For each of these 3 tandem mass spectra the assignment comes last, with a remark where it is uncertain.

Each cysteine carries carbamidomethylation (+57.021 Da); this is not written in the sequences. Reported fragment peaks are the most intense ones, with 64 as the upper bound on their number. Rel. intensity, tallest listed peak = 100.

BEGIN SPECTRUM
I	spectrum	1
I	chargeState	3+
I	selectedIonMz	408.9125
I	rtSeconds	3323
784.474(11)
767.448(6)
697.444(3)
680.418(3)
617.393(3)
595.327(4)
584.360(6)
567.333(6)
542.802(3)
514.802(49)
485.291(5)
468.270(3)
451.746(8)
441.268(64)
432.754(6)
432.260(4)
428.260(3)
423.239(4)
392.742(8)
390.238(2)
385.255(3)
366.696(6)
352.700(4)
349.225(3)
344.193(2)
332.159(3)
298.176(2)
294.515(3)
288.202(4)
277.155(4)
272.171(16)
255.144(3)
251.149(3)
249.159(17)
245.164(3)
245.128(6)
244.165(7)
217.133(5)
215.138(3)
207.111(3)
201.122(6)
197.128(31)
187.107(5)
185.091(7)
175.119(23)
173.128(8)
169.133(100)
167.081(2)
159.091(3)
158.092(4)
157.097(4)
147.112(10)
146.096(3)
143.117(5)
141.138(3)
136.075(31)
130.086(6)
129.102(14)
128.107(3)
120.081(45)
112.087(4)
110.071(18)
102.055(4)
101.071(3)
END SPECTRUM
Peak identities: y1 +R = 175.119, y2 +P = 272.171, y3 +I = 385.255, y1-NH3 = 158.092, y2-NH3 = 255.144, b10-H2O²⁺ = 468.270, a2 = 101.071, immonium R-NH3 = 112.087
Potential peptides:
1. GAIVRSGAQIPR - 0.90
Mass error: +4.7 ppm

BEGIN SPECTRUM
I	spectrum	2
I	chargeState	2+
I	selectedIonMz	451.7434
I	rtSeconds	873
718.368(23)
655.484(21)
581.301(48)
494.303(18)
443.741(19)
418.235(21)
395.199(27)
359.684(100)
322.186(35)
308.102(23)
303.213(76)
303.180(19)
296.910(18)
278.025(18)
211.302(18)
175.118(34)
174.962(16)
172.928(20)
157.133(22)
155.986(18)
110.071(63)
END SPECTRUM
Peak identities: y1 +R = 175.118, y6²⁺ = 359.684, y7²⁺ +A = 395.199, b3 +IAH = 322.186, b6 +GTT = 581.301, a2 = 157.133, immonium H = 110.071
Potential peptides:
1. IAHGTTFR - 0.99
Mass error: -5.3 ppm

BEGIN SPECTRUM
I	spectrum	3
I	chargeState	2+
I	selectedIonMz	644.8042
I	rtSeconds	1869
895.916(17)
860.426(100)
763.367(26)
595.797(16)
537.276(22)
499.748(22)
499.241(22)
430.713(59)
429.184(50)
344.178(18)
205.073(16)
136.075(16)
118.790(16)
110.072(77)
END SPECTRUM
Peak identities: y5 = 537.276, y7 +PE = 763.367, y8 +P = 860.426, y8²⁺ = 430.713, y9²⁺ +H = 499.241, b3 +YQH = 429.184, immonium H = 110.072, immonium Y = 136.075
Potential peptides:
1. YQHPPEYGAAR - 0.80
2. something else - 0.20

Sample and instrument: Digest: trypsin. MS/MS on Q Exactive, fragmentation by HCD.